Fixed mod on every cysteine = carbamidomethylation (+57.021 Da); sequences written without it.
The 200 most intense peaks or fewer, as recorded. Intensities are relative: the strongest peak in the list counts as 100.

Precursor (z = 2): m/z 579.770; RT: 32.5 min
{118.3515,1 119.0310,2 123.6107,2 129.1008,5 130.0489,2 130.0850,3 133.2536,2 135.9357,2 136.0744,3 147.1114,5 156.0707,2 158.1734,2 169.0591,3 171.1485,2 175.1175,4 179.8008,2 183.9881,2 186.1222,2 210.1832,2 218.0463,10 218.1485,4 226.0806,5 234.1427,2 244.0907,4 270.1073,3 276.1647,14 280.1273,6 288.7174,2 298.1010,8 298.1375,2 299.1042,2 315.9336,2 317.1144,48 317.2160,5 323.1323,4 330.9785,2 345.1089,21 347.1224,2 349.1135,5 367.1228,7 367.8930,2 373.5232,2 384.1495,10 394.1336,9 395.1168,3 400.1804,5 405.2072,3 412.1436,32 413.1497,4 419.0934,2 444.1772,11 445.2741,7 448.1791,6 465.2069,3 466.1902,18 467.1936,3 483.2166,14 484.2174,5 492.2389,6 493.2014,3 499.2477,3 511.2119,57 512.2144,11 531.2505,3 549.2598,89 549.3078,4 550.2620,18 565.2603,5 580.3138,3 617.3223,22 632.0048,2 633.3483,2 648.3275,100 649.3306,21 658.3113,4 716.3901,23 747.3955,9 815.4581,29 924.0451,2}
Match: (pyro)-EGENVVGSETR, leaning, 75%
Peak labels: 648.3275 y6, 549.2598 y5, 511.2119 b5, 412.1436 b4, 649.3306 y6 13C, 550.2620 y5 13C, 276.1647 y2, 483.2166 a5, 512.2144 b5 13C, 384.1495 a4, 747.3955 y7, 394.1336 b4-H2O, 298.1010 b3, 492.2389 y4, 400.1804 GENV internal, 226.0806 EN-H2O internal, 484.2174 a5 13C, 413.1497 b4 13C, 244.0907 EN internal, 175.1175 y1, 405.2072 y3, 493.2014 b5-H2O, 270.1073 a3, 531.2505 y5-H2O, 395.1168 b4-NH3, 169.0591 b2, 299.1042 b3 13C

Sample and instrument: Digested with trypsin. Fragment spectra were generated by HCD and measured on Orbitrap Fusion Lumos.